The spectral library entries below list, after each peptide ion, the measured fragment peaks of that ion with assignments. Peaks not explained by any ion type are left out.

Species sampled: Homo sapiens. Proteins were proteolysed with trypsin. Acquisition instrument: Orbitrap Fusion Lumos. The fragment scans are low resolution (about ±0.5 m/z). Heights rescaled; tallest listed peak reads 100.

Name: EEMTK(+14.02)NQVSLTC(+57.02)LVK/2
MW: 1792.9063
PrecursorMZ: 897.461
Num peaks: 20
246.13 26 y2
259.08 12 b2
359.19 14 y3
519.30 12 y4
587.76 12 b10^2
620.45 22 y5
652.28 10 y11^2
729.35 10 b6-18
775.02 13 b13^2
820.39 24 y7
832.85 13 y14^2
875.32 16 b7
888.54 100 precursor-18^2
919.41 12 y8
974.45 33 b8
1061.55 12 b9
1161.62 27 y10
1174.60 17 b10
1257.65 16 b11-18
1275.66 12 b11
Est. probability: 0.90